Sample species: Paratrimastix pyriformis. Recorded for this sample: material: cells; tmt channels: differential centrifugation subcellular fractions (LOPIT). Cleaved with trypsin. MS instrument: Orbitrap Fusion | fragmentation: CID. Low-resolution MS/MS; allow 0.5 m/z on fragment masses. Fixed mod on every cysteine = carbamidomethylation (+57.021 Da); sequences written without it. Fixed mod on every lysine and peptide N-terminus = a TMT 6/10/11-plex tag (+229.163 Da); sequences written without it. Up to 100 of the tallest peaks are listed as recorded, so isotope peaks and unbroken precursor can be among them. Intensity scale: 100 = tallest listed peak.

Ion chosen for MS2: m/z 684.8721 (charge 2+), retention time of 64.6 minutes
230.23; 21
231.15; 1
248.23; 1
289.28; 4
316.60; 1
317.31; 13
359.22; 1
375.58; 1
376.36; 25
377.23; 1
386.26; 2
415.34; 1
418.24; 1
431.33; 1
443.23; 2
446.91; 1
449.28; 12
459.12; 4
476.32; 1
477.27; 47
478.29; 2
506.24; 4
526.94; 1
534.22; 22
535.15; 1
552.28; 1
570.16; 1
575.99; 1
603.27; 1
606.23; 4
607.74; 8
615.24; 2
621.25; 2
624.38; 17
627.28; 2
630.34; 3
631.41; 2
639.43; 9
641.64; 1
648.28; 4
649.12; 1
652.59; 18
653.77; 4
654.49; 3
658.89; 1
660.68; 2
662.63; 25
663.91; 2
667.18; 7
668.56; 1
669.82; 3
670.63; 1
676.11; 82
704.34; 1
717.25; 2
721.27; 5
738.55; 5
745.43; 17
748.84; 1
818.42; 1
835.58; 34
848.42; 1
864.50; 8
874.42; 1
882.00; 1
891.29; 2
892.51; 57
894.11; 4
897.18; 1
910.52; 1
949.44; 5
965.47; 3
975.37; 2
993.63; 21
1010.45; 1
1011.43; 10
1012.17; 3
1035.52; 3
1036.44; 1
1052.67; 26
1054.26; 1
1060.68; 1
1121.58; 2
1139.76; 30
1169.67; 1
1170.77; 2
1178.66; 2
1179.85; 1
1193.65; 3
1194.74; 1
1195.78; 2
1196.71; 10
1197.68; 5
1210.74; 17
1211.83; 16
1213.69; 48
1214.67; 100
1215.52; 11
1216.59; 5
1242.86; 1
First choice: SCGPNFTK
Probability: 99%
Not ruled out: none close
PTMs: only the fixed ones; Theoretical neutral mass: 1367.7273 Da; Error: +1.7 ppm; Backbone bonds with an ion: 6 of 7; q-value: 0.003; Order not shown by the fragments: F6-T7
Labelled peaks:
376.36,y1+
624.38,y3+
738.55,y4+
835.58,y5+
1052.67,y7+
317.31,b1+
477.27,b2+
534.22,b3+
745.43,b5+
993.63,b7+
1035.52,y7-NH3+
289.28,a1+
449.28,a2+
506.24,a3+
864.50,a6+
965.47,a7+
892.51,y6+ or b6+
676.11,parent-H2O++
377.23,y1+ isotope
478.29,b2+ isotope
535.15,b3+ isotope
1036.44,y7-NH3+ isotope